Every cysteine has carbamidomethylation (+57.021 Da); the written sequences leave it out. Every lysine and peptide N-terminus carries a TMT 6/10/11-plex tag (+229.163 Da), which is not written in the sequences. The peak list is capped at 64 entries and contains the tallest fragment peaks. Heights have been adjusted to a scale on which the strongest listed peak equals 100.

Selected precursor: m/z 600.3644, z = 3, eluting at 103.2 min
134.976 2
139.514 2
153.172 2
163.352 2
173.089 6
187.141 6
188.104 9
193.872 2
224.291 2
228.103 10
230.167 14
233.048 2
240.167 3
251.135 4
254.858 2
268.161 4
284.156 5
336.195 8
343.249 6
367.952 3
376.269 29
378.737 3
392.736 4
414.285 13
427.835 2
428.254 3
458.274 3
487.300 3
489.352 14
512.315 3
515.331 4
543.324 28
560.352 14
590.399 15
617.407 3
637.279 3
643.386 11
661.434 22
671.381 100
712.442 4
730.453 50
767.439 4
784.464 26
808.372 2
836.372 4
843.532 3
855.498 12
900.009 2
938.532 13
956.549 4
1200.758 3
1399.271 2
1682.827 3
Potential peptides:
1. LAQELVTPTQIK, low
2. LAQEVLTPTQIK, very low
Measured neutral mass: 1798.071 Da
Assigned peaks for the leading candidate:
  376.269 y1+
  489.352 y2+
  617.407 y3+
  343.249 b1+
  414.285 b2+
  671.381 b4+
  784.464 b5+
  767.439 b5-NH3+
  643.386 a4+
  230.167 intact tag

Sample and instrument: The sample was taken from Mus musculus. Sample conditions: run type: fraction series; material: striatum; mixed conditions: vehicle + L-dopa and sitagliptin + L-dopa; fraction: fraction 03. The proteins underwent trypsin digestion. Instrument used: Orbitrap Exploris 240. Fragmentation used: HCD.